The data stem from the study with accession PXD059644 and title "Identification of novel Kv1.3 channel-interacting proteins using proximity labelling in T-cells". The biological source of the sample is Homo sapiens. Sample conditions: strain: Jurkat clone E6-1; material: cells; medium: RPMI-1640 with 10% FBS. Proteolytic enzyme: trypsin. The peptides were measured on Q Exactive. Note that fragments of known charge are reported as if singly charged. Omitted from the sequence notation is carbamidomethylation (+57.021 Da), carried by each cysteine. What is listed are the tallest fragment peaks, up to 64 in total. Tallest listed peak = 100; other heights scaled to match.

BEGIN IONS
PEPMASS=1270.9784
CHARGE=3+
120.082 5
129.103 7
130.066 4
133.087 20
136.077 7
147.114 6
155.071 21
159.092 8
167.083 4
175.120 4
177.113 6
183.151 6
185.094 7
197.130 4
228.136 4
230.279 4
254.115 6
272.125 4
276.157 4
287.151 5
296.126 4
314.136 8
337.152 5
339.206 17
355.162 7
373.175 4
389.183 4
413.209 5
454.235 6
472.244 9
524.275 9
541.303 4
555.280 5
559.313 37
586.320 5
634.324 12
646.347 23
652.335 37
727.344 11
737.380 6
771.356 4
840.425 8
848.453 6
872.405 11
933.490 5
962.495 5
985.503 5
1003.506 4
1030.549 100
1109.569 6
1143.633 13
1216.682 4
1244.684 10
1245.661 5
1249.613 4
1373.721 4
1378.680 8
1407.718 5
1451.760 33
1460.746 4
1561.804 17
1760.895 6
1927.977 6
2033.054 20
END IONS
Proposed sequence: PSEPIQPVNTWEISSLPSSTVTSETLPSSLSPSVEK (confidence 99%)
Modified residues: none
Chemical formula: C167H268N40O61
Mass error: +0.9 ppm
Matched intensity: 67%
Cleavages seen: 19 of 35
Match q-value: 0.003
Protein: Disks large homolog 1 (DLG1, Q12959)
Order taken from the database: P1-S2, P4-I5, P7-V8, T10-E12, I13-L16, P17-V21, S28-L30, P32-V34
Assignments:
mz,ion
129.103,y1-H2O
130.066,y2-NH3++
147.114,y1
159.092,imm. W
167.083,b2-H2O
185.094,b2
197.130,internal-PV
254.115,internal-PSS-H2O
272.125,internal-PSS
276.157,y2
296.126,b3-H2O
314.136,b3
339.206,internal-PIQ
373.175,internal-PSST
413.209,internal-PSVE
472.244,internal-PSSTV
524.275,b5
541.303,y5-H2O
559.313,y5
634.324,b6-H2O
646.347,y6
652.335,b6
727.344,internal-PVNTWE
848.453,b8
933.490,y9
962.495,b9
1030.549,y10
1143.633,y11
1244.684,y12
1373.721,y13
1378.680,b12
1460.746,y14
1561.804,y15
1760.895,b16-H2O
2033.054,y20